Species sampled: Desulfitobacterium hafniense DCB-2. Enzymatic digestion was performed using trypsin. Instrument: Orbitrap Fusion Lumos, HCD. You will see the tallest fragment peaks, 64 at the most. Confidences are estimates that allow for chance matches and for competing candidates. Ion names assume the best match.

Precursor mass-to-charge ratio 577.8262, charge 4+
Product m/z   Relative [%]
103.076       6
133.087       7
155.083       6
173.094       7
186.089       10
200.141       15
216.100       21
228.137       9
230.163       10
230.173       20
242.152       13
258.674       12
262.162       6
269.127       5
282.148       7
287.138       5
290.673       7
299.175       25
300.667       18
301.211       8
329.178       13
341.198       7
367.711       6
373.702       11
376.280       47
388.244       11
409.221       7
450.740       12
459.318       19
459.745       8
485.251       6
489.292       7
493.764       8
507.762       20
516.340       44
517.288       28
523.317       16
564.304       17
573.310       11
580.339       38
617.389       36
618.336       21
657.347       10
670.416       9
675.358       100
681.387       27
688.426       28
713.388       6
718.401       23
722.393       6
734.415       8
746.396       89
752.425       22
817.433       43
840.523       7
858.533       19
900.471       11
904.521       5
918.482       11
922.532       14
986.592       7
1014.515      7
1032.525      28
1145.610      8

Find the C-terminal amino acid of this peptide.
It is lysine (K).

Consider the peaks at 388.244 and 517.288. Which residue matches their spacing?
Taking the difference yields 129.044, in agreement with glutamate (E), residue mass 129.043.

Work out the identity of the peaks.
155.083 internal AT-H2O; 173.094 internal AT; 186.089 internal QG; 200.141 internal NI-CO; 216.100 internal TN; 228.137 internal NI; 230.163 y2-CH4SO(2+); 230.173 intact tag; 242.152 internal IQ; 258.674 y3-CH4SO(2+); 262.162 y2(2+); 269.127 internal ATN-H2O; 287.138 internal ATN; 290.673 y3(2+); 299.175 internal IQG; 301.211 b1; 341.198 y4(2+); 367.711 y5-H2O(2+); 376.280 y1; 388.244 b2; 459.318 y2-CH4SO; 489.292 a3; 516.340 y3-CH4SO; 517.288 b3; 523.317 y2; 580.339 y3; 617.389 y4-CH4SO; 618.336 b4; 657.347 b5-H2O; 675.358 b5; 681.387 y4; 688.426 y5-CH4SO; 718.401 a6; 734.415 y5-H2O; 746.396 b6; 752.425 y5; 817.433 b7; 858.533 y7-CH4SO; 900.471 b8-H2O; 904.521 y7-H2O; 918.482 b8; 922.532 y7; 986.592 y8-CH4SO; 1014.515 b9-H2O; 1032.525 b9; 1145.610 b10

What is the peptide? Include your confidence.
1. (+229.16)-ASETGAATNIIQGLATGM(+15.99)K(+229.16) (firm, 99%)

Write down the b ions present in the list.
b1, b2, b3, b4, b5, b6, b7, b8, b9 and b10.

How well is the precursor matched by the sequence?
Theoretical m/z = 577.8200, thus error = +10.7 ppm.